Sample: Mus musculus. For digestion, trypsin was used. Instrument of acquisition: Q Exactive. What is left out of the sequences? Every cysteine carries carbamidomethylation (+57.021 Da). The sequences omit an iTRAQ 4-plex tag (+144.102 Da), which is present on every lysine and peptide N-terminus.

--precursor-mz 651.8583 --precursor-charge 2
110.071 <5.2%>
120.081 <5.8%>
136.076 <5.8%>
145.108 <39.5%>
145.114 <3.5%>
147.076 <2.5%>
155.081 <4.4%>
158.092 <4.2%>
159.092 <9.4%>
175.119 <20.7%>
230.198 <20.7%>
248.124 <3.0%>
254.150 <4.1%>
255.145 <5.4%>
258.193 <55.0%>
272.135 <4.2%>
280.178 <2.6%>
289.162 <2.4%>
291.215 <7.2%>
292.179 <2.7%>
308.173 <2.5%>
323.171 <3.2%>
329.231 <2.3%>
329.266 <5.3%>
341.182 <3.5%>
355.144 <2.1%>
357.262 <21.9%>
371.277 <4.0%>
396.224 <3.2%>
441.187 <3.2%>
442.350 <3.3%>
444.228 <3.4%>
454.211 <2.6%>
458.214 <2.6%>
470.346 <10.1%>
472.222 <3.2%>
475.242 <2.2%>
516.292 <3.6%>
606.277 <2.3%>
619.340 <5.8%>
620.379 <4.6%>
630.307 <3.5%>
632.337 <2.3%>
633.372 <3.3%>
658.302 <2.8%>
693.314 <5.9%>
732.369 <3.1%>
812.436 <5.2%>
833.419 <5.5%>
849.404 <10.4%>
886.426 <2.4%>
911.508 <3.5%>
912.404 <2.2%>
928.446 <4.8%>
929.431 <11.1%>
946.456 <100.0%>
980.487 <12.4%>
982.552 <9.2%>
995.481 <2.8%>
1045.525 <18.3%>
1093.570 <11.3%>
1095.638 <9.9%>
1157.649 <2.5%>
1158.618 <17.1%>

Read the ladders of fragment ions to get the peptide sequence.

Converting the precursor at m/z 651.8583 (2+) to neutral mass gives 1301.702 Da.

For the y series, read from the C-terminus and start from water plus a proton (19.018):
y1 175.119: +156.101 = R
y2 289.162: +114.043 = N
y3 475.242: +186.080 = W
y4 606.277: +131.035 = M
y5 693.314: +87.037 = S
y ion 849.404: +156.090 = a gap that could be R, or G + V
y ion 946.456: +97.052 = P
y ion 1045.525: +99.069 = V
Gap from the last y ion to MH+: 257.18 = L/I with the terminal +144.10

Start at 1.007 (a proton) and follow the b series from the N-terminus:
b1 258.193: +257.186 = L/I with the terminal +144.10
b2 357.262: +99.069 = V

Together the steps give LVP[156.090 Da]SMWNR, with each open stretch written as its mass. I and L are not distinguished.

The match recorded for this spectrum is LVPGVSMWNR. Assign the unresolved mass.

156.090 Da is GV, whose residues add up to 156.090.
Calculated mass 1301.704 Da; observed 1301.702 Da.

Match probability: 99%
Matched peaks: y8 (946.46), b1 (258.19), intact tag (145.11), b2 (357.26), y1 (175.12), a1 (230.20), y9 (1045.53), y8-NH3 (929.43), y7 (849.40), imm(W) (159.09), y5 (693.31), a2 (329.27), y8-H2O (928.45), int PG (155.08), y1-NH3 (158.09), y2-NH3 (272.14), int VPG (254.15), int PGVS (341.18), int PGVSM (472.22), int PGVSMW (658.30), y3-NH3 (458.21), y2 (289.16), y4 (606.28), y3 (475.24)